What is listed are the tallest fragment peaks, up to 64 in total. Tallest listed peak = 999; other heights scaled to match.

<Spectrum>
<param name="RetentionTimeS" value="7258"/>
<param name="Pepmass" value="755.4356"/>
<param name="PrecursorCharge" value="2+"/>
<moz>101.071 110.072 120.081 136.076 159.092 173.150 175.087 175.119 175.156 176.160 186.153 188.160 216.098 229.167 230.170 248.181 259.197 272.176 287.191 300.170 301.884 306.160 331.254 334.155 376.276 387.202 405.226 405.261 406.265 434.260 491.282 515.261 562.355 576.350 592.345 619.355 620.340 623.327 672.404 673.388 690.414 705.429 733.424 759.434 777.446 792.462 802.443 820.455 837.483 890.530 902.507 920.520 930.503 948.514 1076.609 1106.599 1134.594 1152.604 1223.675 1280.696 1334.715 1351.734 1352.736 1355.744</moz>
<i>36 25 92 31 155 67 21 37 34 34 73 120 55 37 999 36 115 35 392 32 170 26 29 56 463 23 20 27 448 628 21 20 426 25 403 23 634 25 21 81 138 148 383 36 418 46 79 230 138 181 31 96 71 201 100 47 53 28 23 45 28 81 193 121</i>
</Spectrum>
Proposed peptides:
  [TMT6plex]-GFWLSQWK[TMT6plex], 0.99
Modifications: a TMT 6/10/11-plex tag on the N-terminus and a TMT 6/10/11-plex tag on K8; Chemical formula: C69[13C]8H110N14[15N]2O15; Monoisotopic mass: 1508.8546 Da; Precursor mass error: +1.4 ppm; Matched intensity: 83%; From protein: Enoyl-[acyl-carrier-protein] reductase, mitochondrial (Mecr, Q9DCS3); Residues: 309-316
What each peak is: imm. Q = 101.071, imm. F = 120.081, imm. W = 159.092, SQ internal = 216.098, tag ion = 230.170, a1+ = 259.197, WL-CO internal = 272.176, b1+ = 287.191, WL internal = 300.170, FW-CO internal = 306.160, FW internal = 334.155, y1+ = 376.276, WLS internal = 387.202, a2+ = 406.265, b2+ = 434.260, WLSQ internal = 515.261, y2+ = 562.355, a3+ = 592.345, b3+ = 620.340, y3-H2O+ = 672.404, y3-NH3+ = 673.388, y3+ = 690.414, a4+ = 705.429, b4+ = 733.424, y4-H2O+ = 759.434, y4+ = 777.446, a5+ = 792.462, b5-H2O+ = 802.443, b5+ = 820.455, y5+ = 890.530, a6+ = 920.520, b6-H2O+ = 930.503, b6+ = 948.514, y6+ = 1076.609, a7+ = 1106.599, b7+ = 1134.594, y7+ = 1223.675

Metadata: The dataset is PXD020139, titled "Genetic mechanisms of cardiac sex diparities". The sample under study is from Mus musculus. Hearts lysed with or without subcellular fractionation, reduced (TCEP), alkylated (CAM), methanol/chloroform precipitated, trypsin digested, TMT 10-plex labelled (adult) or label-free (e9.5), StageTip or high-pH reversed-phase fractionated into 10 fractions, LC-MS/MS on Q Exactive HF. Recorded for this sample: material: heart; mixed conditions: sexes and strains or genotypes in one TMT set; fraction: 3. Proteolytic enzyme: trypsin. Instrument and fragmentation method: Q Exactive HF, HCD.